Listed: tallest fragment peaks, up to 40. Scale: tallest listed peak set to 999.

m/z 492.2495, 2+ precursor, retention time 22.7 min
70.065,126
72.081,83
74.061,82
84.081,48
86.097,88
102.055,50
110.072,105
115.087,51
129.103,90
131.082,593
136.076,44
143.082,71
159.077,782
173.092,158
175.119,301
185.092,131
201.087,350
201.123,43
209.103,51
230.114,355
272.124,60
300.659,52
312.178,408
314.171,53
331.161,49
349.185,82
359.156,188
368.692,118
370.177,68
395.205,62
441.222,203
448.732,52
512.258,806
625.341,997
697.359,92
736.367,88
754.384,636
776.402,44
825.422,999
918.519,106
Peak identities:
ion	m/z
y_1	175.12
y_2	312.18
y_3	441.22
y_4	512.26
y_5	625.34
y_6	754.38
y_7	825.42
y_8(2+)	448.73
b_2	159.08
b_3	230.11
b_4	359.16
y_6-H2O	736.37
y_6-H2O(2+)	368.69
a_2	131.08
a_4	331.16
int. AA-CO	115.09
int. AA	143.08
int. AE-CO	173.09
int. AE	201.09
int. AAE	272.12
int. AEL	314.17
L/I immonium	86.10
E immonium	102.06
H immonium	110.07
Best match: SAAELAEHR, probability 99%
PTMs: none
Formula: C40H66N14O15
Backbone bonds with an ion: 8 of 8
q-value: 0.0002
Protein: Mitoguardin 1 (MIGA1, Q8NAN2)
Protein positions: 329-337
Protein's organism: Homo sapiens
Observed mass: 982.484 Da

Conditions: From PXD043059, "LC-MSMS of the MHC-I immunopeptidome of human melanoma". In terms of species, the sample is from Homo sapiens. The sample: extract: MHC class I immunoprecipitated peptides. The peptides were analyzed without enzymatic digestion. Which instrument? orbitrap.